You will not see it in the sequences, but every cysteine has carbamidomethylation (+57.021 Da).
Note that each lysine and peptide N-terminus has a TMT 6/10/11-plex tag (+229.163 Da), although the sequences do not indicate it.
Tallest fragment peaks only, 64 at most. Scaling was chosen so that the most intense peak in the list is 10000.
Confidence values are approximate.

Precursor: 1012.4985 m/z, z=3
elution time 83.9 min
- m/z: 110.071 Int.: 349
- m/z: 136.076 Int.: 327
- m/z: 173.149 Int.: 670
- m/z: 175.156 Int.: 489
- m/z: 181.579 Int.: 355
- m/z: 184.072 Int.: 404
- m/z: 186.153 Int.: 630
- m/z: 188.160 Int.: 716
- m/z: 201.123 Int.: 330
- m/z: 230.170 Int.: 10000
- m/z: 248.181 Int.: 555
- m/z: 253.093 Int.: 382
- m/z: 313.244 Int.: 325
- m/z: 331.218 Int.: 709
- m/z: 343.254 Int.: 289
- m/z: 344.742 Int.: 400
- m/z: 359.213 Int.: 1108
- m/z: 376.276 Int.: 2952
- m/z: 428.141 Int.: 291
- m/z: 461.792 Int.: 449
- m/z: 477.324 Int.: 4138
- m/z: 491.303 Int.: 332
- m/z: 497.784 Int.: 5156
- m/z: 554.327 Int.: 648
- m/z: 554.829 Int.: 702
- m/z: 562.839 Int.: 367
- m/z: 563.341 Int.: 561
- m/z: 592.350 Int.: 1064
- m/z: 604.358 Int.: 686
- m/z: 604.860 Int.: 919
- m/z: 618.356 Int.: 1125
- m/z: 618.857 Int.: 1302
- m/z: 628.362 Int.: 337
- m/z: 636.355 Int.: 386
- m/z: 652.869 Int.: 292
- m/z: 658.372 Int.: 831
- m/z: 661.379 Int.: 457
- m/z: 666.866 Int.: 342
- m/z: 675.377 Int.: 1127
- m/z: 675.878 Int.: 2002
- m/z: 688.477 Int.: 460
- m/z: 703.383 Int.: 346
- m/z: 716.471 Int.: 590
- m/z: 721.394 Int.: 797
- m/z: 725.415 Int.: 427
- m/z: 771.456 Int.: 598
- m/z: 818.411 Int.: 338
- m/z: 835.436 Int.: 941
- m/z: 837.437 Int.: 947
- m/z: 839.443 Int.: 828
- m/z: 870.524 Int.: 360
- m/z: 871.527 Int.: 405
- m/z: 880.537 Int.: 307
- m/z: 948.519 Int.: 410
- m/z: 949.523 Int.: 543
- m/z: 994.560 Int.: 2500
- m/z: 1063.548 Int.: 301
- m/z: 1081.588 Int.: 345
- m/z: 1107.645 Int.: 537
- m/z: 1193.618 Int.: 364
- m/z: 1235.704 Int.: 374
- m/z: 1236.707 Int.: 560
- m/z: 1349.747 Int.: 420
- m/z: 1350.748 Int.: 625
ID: EKYDLQNVNS[+79.9663]NEDLNEDTK (secure, 99%)
PTMs: phosphorylation on S10
Monoisotopic mass: 3034.4741 Da
Precursor mass error: -0.1 ppm
Cleavages seen: 13 of 18
Measured neutral mass: 3034.474 Da
Residues the ladder does not order: Y3-D4, V8-E12
Interpreted peaks:
y1	376.276
y2	477.324
y3	592.350
y4	721.394
y5	835.436
y6	948.519
y7	1063.548
b1	359.213
b2	716.471
b4	994.560
b4²⁺	497.784
b5	1107.645
b5²⁺	554.327
b6	1235.704
b6²⁺	618.356
b7	1349.747
b7²⁺	675.377
y4-H2O	703.383
y5-NH3	818.411
b7-NH3²⁺	666.866
a1	331.218
a2	688.477
int. KYD	636.355
Imm-Y	136.076
whole tag	230.170
b5²⁺ M+1	554.829
b6²⁺ M+1	618.857
b6 M+1	1236.707
b7 M+1	1350.748

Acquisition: organism=Plasmodium falciparum 3D7. The sample: strain: 3D7 DiCre PP7-HA:loxP; material: schizonts (saponin-lysed parasite pellet); medium: RPMI 1640 with Albumax II in human erythrocytes; extract: SMOAC phosphopeptide enrichment, basic reversed-phase fractionation; tmt channels: vehicle (DMSO) vs rapamycin-induced PP7 disruption, 5 each; fraction: fraction 4. Protein cleavage by trypsin. Mass spectrometer: Orbitrap Eclipse. Fragmentation method: HCD.